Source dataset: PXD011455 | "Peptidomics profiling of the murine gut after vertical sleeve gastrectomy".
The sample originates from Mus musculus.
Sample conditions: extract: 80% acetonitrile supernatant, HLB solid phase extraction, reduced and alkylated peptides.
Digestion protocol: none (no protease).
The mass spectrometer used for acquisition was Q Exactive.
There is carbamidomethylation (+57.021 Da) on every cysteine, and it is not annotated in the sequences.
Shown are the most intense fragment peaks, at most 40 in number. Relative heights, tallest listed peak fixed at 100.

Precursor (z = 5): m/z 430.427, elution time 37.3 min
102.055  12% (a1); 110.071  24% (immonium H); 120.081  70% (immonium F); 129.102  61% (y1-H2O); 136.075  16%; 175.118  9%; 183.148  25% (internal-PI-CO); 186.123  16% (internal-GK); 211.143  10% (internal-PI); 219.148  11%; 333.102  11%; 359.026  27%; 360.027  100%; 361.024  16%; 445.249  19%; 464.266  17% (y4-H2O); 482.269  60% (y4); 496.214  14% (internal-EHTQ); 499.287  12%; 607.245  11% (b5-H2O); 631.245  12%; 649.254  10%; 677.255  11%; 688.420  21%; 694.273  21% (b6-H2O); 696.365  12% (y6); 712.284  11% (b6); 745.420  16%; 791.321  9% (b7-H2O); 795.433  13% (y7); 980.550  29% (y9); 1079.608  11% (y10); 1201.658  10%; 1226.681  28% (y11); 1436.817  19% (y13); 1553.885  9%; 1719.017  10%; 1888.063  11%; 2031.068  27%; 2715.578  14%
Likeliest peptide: EEHTQSPIFVGKVVDPTHK
Confidence: 0.90
Calculated mass: 2147.1011 Da | Share of listed intensity explained: 56% | Bonds covered: 7 of 18 | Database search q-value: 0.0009 | Residues the ladder does not order: E1-S6, P7-I8, G11-K12, V14-D15, P16-K19